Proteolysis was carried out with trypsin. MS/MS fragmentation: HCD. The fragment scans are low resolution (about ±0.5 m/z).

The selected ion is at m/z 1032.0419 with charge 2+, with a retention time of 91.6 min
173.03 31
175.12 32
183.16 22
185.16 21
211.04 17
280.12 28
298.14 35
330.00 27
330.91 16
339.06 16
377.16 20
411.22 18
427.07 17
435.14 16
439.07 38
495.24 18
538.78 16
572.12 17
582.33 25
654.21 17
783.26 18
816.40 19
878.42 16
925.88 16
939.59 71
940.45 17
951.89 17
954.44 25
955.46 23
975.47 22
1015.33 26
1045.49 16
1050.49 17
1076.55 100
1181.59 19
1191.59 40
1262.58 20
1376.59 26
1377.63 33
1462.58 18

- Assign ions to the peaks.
  - 175.12: y1
- 183.16: a2
- 211.04: b2
- 280.12: b3-H2O
- 298.14: b3
- 411.22: b4
- 435.14: y3
- 538.78: y8++
- 582.33: y4
- 783.26: b7-H2O
- 939.59: y7
- 940.45: y7 iso1
- 975.47: y16++
- 1076.55: y8
- 1191.59: y9
- 1262.58: y10
- 1376.59: y11

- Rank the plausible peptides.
  LPSIEFNADHPFLFFIR
Certainty: 0.99

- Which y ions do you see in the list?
  y1, y3, y4, y7, y8, y9, y10, y11 and y16.